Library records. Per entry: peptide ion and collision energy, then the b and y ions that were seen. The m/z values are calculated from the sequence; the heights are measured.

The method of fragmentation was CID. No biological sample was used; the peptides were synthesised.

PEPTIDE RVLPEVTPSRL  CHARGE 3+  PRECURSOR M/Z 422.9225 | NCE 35
132.1019	1	y1
185.1341	1	b3^2
188.1212	1	y3^2
233.6604	1	b4^2
236.6475	34	y4^2
256.1768	1	b2
287.1714	31	y5^2
298.1818	4	b5^2
336.7056	8	y6^2
347.7159	27	b6^2
369.2609	7	b3
375.2350	9	y3
398.2398	100	b7^2
401.2269	1	y7^2
446.7662	1	b8^2
449.7533	1	y8^2
466.3136	1	b4
472.2878	88	y4
490.2822	1	b9^2
506.2953	1	y9^2
568.3328	4	b10^2
573.3355	22	y5
595.3562	26	b5
672.4039	3	y6
694.4246	26	b6
795.4723	10	b7
801.4465	1	y7
1011.5833	1	y9

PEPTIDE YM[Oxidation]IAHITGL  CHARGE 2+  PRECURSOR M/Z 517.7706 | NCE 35
189.1234	22	y2
290.1711	20	y3
306.1792	1	y6^2
311.1060	48	b2
316.6467	2	b5^2
362.7213	1	y7^2
373.1887	6	b6^2
403.2551	9	y4
423.7126	54	b7^2
424.1901	54	b3
436.2390	5	y8^2
452.2233	45	b8^2
495.2272	46	b4
540.3140	14	y5
611.3511	30	y6
632.2861	17	b5
724.4352	100	y7
745.3702	44	b6
846.4178	53	b7
871.4706	8	y8
903.4393	18	b8

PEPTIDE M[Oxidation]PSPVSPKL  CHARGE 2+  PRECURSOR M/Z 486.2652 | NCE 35
245.0954	71	b2
260.1969	9	y2
272.1787	1	y5^2
332.1275	26	b3
357.2496	84	y3
364.2211	17	y7^2
412.7475	8	y8^2
420.7178	19	b8^2
444.2816	84	y4
528.2487	32	b5
543.3501	5	y5
615.2807	54	b6
640.4028	100	y6
712.3334	7	b7
727.4349	74	y7
824.4876	22	y8
840.4284	7	b8